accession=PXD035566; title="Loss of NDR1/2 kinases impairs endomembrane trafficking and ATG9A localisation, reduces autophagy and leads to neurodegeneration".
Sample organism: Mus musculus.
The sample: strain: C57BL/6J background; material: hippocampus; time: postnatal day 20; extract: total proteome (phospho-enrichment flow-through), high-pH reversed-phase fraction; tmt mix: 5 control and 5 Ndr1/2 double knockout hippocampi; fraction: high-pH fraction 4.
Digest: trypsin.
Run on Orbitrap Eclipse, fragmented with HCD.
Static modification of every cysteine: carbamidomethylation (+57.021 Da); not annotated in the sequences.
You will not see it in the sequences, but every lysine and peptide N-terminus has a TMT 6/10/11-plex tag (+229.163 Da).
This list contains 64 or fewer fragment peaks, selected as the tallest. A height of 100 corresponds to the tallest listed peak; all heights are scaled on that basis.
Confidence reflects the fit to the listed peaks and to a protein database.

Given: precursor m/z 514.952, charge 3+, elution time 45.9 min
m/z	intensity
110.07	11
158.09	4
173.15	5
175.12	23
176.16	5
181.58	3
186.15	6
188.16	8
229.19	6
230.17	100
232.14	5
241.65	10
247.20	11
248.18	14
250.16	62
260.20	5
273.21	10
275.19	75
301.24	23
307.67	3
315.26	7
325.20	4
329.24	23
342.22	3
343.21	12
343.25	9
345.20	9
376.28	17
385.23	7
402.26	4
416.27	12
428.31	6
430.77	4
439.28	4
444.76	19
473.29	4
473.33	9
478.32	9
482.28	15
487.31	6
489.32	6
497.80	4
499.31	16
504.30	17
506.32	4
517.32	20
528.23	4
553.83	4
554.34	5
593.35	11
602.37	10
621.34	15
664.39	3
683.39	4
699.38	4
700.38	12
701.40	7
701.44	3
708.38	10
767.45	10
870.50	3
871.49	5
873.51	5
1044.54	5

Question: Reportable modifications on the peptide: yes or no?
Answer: No.

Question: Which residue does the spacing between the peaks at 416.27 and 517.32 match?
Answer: The gap comes to 101.05. The residue that fits is threonine (T), residue mass 101.05.

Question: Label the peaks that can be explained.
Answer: 158.09: y1-NH3, 175.12: y1, 230.17: cleaved tag, 241.65: y4-NH3(2+), 250.16: y4(2+), 301.24: a1, 307.67: y5(2+), 325.20: internal PAR, 329.24: b1, 385.23: y3-NH3, 402.26: y3, 416.27: b2, 482.28: y4-NH3, 489.32: a3, 499.31: y4, 517.32: b3, 528.23: internal PSLDD, 683.39: b5-H2O, 701.40: b5, 1044.54: b8

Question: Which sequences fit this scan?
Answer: VSTPSLDDPARR 0.99

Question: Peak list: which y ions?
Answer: y1, y3, y4 and y5.

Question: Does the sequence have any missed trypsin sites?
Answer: 1, after R11.

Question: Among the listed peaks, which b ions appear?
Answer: b1, b2, b3, b5 and b8.

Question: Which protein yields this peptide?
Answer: Phospholipid phosphatase-related protein type 3 (Plppr3, Q7TPB0), residues 378 to 389.